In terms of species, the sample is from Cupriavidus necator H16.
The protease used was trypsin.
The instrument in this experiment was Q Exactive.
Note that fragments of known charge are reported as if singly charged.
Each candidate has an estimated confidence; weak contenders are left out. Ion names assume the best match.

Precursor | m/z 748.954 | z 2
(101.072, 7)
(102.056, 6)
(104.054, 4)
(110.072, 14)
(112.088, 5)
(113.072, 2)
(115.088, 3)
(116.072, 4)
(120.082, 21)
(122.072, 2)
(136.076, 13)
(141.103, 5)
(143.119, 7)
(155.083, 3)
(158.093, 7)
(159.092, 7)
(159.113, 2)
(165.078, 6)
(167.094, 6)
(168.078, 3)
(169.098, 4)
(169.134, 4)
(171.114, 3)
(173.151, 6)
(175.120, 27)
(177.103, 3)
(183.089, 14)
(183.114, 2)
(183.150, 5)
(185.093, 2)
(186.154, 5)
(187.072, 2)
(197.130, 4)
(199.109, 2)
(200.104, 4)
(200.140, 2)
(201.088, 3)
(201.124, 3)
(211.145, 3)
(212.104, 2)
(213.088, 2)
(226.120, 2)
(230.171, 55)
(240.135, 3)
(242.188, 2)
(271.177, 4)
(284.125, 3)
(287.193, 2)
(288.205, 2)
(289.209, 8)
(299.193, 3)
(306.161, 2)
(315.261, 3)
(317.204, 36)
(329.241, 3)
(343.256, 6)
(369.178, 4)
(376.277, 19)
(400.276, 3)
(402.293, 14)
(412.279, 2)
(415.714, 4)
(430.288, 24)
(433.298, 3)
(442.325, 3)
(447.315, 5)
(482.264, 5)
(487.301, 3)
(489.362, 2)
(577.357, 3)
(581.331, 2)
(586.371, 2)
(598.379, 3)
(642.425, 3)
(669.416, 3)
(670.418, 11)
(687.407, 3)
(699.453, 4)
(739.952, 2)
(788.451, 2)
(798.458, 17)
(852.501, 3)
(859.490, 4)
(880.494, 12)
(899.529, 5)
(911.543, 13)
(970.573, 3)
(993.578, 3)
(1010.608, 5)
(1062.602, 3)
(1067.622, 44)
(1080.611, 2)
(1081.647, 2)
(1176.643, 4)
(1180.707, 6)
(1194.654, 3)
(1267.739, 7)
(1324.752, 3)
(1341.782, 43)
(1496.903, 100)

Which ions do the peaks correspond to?
175.120  y1 +R
288.205  y2 +L
487.301  y4 +AQ
586.371  y5 +V
699.453  y6 +L
899.529  y8 +AE
970.573  y9 +A
1067.622  y10 +P
1180.707  y11 +L
317.204  b1 +[TMT6plex]-S
430.288  b2 +L
598.379  b4 +PA
669.416  b5 +A
798.458  b6 +E
911.543  b7 +L
1010.608  b8 +V
1081.647  b9 +A
158.093  y1-NH3
271.177  y2-NH3
412.279  b2-H2O
289.209  a1
402.293  a2
739.952  p-H2O²⁺
1496.903  p
240.135  PAA internal
369.178  PAAE internal
482.264  PAAEL internal
581.331  PAAELV internal
101.072  imm(Q)
102.056  imm(E)
112.088  imm(R-NH3)
230.171  whole tag

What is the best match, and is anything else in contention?
[TMT6plex]-SLPAAELVAQLR - 99%